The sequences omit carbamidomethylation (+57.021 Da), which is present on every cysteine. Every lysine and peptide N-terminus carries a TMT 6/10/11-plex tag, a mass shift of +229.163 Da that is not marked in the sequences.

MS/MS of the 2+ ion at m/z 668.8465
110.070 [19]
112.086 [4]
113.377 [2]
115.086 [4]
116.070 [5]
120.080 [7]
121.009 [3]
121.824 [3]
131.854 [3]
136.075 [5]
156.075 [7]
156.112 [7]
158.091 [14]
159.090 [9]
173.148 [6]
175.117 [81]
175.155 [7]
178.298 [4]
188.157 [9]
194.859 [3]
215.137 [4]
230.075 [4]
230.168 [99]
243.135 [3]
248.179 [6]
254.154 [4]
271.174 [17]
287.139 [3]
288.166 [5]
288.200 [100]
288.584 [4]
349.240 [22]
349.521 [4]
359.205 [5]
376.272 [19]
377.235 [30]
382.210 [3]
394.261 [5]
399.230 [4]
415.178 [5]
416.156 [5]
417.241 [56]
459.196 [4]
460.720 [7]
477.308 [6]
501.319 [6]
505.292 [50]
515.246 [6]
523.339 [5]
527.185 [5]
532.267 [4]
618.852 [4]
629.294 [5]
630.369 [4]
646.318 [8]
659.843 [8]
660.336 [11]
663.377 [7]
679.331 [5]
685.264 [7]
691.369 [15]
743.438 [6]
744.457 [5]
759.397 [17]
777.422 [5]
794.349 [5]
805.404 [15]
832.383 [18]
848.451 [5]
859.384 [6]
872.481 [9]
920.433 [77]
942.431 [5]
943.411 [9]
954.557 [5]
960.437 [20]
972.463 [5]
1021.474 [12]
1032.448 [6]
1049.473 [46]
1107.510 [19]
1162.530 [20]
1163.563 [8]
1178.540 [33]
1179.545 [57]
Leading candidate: FQWNDEIR
Probability: 99%
Mods: only the fixed ones
Elemental formula: C58[13C]4H90N15[15N]O17
Calculated mass: 1335.6774 Da
Share of listed intensity explained: 63%
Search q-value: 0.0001
Precursor neutral mass: 1335.678 Da
Stretches of unproven order: none
What each peak is: [(112.086, "R-NH3 immonium"), (120.080, "F immonium"), (158.091, "y1-NH3"), (159.090, "W immonium"), (175.117, "y1"), (230.075, "int(ND)"), (230.168, "cleaved tag"), (271.174, "y2-NH3"), (288.200, "y2"), (349.240, "a1"), (377.235, "b1"), (399.230, "y3-H2O"), (417.241, "y3"), (505.292, "b2"), (515.246, "y4-NH3"), (532.267, "y4"), (646.318, "y5"), (659.843, "prec-H2O^2"), (660.336, "prec-NH3^2"), (663.377, "a3"), (691.369, "b3"), (805.404, "b4"), (832.383, "y6"), (920.433, "b5"), (942.431, "y7-H2O"), (943.411, "y7-NH3"), (960.437, "y7"), (1032.448, "b6-NH3"), (1049.473, "b6")]

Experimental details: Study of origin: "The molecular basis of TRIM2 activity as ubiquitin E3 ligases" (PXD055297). Organisms in this study: Homo sapiens and Mus musculus. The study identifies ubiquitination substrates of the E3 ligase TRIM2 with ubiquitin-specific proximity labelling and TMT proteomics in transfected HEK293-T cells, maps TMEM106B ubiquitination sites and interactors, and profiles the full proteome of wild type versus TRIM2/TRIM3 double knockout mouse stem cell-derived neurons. Conditions of this sample: method: TMT isobaric labelling, high pH reversed-phase fractionation, nanoLC-MS/MS DDA; fraction: fraction 11. Protease: trypsin. Fragmentation used: HCD.